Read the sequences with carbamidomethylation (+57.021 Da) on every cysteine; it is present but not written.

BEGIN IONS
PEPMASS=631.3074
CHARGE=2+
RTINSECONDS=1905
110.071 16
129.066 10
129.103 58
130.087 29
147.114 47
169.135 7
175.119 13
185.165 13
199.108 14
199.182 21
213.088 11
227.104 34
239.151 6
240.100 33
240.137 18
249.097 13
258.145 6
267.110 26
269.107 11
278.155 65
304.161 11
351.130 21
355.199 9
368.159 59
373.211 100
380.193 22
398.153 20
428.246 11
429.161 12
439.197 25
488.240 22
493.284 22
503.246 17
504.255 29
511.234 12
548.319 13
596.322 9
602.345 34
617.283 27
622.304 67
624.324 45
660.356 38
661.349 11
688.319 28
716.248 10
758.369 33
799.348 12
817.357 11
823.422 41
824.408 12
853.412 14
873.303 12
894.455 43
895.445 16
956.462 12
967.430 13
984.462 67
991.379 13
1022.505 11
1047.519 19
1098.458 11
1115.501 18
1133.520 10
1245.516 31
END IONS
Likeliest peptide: [-17.0265]-QQQAYRPEMK
Confidence: 99%
Close rivals: nothing close
PTMs: cyclisation to pyroglutamate on the N-terminus
Chemical formula: C54H84N16O17S
Mass error: +6.4 ppm
Backbone bonds with an ion: 7 of 9
Protein match: Heterogeneous nuclear ribonucleoprotein U-like protein 1 (HNRNPUL1, Q9BUJ2)
Species: Homo sapiens
Observed mass: 1260.600 Da
Assigned peaks:
m/z 622.30: precursor-H2O²⁺
m/z 984.46: b8
m/z 278.16: y2
m/z 368.16: b3
m/z 129.10: y1-H2O
m/z 147.11: y1
m/z 894.46: y7
m/z 823.42: y6
m/z 660.36: y5
m/z 227.10: int. PE
m/z 758.37: b6
m/z 240.10: b2
m/z 130.09: y1-NH3
m/z 504.26: y4
m/z 439.20: b4
m/z 351.13: b3-NH3
m/z 1115.50: b9
m/z 503.25: y8-NH3²⁺
m/z 199.11: int. PE-CO
m/z 967.43: b8-NH3
m/z 956.46: a8

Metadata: The biological material was derived from Homo sapiens. Fragmented by HCD.